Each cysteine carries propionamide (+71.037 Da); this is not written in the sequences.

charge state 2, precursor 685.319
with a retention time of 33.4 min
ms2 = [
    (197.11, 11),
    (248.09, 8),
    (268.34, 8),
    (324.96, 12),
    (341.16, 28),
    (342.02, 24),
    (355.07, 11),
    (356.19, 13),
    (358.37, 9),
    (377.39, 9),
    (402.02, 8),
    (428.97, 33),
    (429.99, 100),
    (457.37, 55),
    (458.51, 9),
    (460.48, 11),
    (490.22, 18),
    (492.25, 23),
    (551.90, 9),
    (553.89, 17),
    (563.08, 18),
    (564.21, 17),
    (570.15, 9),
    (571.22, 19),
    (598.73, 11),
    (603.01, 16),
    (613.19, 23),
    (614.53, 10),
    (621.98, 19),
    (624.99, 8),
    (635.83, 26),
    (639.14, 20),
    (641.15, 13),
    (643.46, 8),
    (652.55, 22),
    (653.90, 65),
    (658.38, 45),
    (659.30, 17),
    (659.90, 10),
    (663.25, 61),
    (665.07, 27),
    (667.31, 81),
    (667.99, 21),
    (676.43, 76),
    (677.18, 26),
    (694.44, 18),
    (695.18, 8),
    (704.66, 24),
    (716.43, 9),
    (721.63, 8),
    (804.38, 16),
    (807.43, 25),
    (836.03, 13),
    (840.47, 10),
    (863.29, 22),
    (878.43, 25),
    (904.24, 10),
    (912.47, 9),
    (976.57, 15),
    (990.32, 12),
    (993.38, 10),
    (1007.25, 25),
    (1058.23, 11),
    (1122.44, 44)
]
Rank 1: M[Oxidation]TNEALGM[Oxidation]IETK (high)
Molecular formula: C55H96N14O22S2
Calculated mass: 1368.6265 Da
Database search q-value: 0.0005
Protein: Propanediol utilization microcompartment protein PduA (pduA, A0A4P9C8G1)
Location: 1-12
Species: Eubacterium maltosivorans
Fragment annotation:
248.09  y(2)
377.39  y(3)
490.22  y(4)
694.44  y(6)
807.43  y(7)
878.43  y(8)
492.25  b(4)
563.08  b(5)
993.38  b(9)
1122.44  b(10)
658.38  b(6)-H2O
863.29  b(8)-NH3
676.43  prec-H2O^2

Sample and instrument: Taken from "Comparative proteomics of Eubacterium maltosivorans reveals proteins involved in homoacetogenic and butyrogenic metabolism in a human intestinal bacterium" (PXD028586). Sample origin: Eubacterium maltosivorans. The proteins underwent trypsin digestion. Instrument: LTQ Orbitrap (fragmentation by CID). MS2 resolution: low (0.5 m/z tolerance).